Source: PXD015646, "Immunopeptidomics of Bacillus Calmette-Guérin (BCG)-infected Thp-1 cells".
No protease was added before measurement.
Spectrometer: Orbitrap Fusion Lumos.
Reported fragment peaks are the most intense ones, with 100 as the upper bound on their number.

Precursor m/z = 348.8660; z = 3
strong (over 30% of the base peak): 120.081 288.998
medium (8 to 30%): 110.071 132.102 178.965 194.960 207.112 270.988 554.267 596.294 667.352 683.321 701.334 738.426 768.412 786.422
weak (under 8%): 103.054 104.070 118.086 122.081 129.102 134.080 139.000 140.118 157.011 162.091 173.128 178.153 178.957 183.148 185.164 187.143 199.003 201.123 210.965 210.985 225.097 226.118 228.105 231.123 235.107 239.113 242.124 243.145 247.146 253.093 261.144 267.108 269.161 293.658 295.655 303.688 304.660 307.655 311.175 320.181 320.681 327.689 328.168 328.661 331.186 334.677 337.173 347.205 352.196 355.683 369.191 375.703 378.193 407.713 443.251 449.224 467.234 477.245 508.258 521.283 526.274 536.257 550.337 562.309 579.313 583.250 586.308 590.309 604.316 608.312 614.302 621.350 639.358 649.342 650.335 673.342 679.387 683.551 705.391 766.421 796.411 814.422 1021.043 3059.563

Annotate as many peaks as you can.
132.102: y1, 235.107: b2, 477.245: b4, 614.302: b5, 307.655: b5^2, 701.334: b6, 814.422: b7, 407.713: b7^2, 550.337: y5-H2O, 596.294: b5-H2O, 683.321: b6-H2O, 796.411: b7-H2O, 207.112: a2, 586.308: a5, 673.342: a6, 786.422: a7, 467.234: int SNKH, 110.071: H immonium, 120.081: F immonium

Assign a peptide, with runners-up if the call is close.
FSNKHSLVL 99%

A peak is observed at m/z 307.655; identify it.
You are looking at b5^2 at m/z 307.655, which corresponds to the first 5 residues (FSNKH), charge 2+.

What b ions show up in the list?
b2, b4, b5, b6 and b7.